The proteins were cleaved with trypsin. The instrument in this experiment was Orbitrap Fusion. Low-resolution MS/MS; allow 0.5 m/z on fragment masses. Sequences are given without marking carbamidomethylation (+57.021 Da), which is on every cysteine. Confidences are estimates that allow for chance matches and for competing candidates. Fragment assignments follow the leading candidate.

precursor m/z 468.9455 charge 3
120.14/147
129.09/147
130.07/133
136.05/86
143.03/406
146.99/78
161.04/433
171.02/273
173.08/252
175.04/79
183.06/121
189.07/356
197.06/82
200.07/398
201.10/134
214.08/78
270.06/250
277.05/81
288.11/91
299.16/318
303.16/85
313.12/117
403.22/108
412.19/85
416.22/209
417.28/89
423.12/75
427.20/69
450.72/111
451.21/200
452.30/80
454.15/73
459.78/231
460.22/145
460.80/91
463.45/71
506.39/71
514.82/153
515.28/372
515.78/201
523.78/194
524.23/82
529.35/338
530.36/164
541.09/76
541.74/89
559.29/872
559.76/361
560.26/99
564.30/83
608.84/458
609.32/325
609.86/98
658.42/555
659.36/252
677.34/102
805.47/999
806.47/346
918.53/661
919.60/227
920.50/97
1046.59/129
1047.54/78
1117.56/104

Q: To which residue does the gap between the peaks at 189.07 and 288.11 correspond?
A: The separation is 99.04, consistent with valine (V) at residue mass 99.07.

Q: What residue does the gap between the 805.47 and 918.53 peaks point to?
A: Subtraction gives 113.06, which matches the residue mass of leucine or isoleucine (L/I) (113.08).

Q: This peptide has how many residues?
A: The peptide has 12 residues.

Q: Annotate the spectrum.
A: 146.99 (y1 +K) | 303.16 (y2 +R) | 416.22 (y3 +L) | 529.35 (y4 +I) | 658.42 (y5 +E) | 805.47 (y6 +F) | 403.22 (y6^2+) | 918.53 (y7 +L) | 459.78 (y7^2+) | 1046.59 (y8 +Q) | 523.78 (y8^2+) | 1117.56 (y9 +A) | 559.29 (y9^2+) | 608.84 (y10^2+ +V) | 189.07 (b2 +ST) | 288.11 (b3 +V) | 129.09 (y1-H2O) | 450.72 (y7-H2O^2+) | 514.82 (y8-H2O^2+) | 171.02 (b2-H2O) | 270.06 (b3-H2O) | 161.04 (a2) | 120.14 (F immonium) | 806.47 (y6 iso1) | 919.60 (y7 iso1) | 1047.54 (y8 iso1)

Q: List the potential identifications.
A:
- STVAQLFEILRK, 99%

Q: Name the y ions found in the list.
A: y1, y2, y3, y4, y5, y6, y7, y8, y9 and y10.

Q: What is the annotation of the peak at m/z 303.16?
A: That's y2 at m/z 303.16, in other words the last 2 residues (RK), charge 1+.

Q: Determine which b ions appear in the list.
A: b2 and b3.

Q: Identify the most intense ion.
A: The signal at m/z 805.47 is annotated y6: the last 6 residues (FEILRK), charge 1+.